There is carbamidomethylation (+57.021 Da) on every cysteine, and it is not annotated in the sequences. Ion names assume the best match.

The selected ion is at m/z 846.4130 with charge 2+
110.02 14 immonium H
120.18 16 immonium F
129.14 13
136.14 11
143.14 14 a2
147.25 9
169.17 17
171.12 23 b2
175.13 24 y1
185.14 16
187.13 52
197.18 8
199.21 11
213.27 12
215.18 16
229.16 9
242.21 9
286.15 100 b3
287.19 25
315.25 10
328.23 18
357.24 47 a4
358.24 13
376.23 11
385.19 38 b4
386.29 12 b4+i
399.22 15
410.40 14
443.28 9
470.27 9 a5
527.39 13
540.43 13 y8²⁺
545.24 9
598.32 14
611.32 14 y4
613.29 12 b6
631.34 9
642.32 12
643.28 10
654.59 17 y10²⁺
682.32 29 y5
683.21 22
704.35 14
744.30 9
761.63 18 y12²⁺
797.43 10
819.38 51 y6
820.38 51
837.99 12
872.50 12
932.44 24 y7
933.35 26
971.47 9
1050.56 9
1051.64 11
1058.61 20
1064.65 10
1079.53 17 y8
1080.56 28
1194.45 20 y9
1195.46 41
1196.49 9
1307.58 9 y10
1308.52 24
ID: VADVIDFIHACFER (0.99)
Molecular formula: C76H114N20O22S
Share of listed intensity explained: 43%
Source protein: Putative radical SAM superfamily protein 1 (SPN3US_0163, G5DEQ6)
Residues: 41-54
Order taken from the database: V1-A2, C11-E13

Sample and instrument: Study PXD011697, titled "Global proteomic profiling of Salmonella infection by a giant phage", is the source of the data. The sample material stems from Salmonella phage SPN3US. Recorded for this sample: material: cells; medium: M9CA medium with glucose. Protease for the digest: trypsin. Data acquired on Orbitrap Fusion Lumos. Fragments were measured at unit resolution, so match them within 0.5 m/z.